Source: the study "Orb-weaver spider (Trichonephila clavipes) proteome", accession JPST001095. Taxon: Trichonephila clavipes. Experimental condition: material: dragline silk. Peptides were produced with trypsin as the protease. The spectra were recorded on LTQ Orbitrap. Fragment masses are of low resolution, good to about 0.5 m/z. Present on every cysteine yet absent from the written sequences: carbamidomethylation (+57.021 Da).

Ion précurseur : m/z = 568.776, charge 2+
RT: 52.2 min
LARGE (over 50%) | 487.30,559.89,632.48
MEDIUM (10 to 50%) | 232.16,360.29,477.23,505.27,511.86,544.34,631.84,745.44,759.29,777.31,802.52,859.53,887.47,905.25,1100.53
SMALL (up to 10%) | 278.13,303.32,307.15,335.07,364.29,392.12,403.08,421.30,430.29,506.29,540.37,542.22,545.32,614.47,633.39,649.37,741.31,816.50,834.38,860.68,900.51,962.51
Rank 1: GGYGGLGSQGAGR
Confidence: high
Molecular formula: C46H73N17O17; Calculated monoisotopic mass: 1135.5370 Da; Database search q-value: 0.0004; Precursor neutral mass: 1135.537 Da
Fragment assignments:
232.16 y2
303.32 y3
360.29 y4
632.48 y7
745.44 y8
802.52 y9
859.53 y10
430.29 y10++
511.86 y11++
540.37 y12++
278.13 b3
335.07 b4
392.12 b5
505.27 b6
649.37 b8
777.31 b9
834.38 b10
905.25 b11
962.51 b12
614.47 y7-H2O
421.30 y10-H2O++
487.30 b6-H2O
544.34 b7-H2O
759.29 b9-H2O
816.50 b10-H2O
887.47 b11-H2O
307.15 a4
477.23 a6
559.89 p-H2O++
506.29 b6 M+1
545.32 b7-H2O M+1
633.39 y7 M+1
860.68 y10 M+1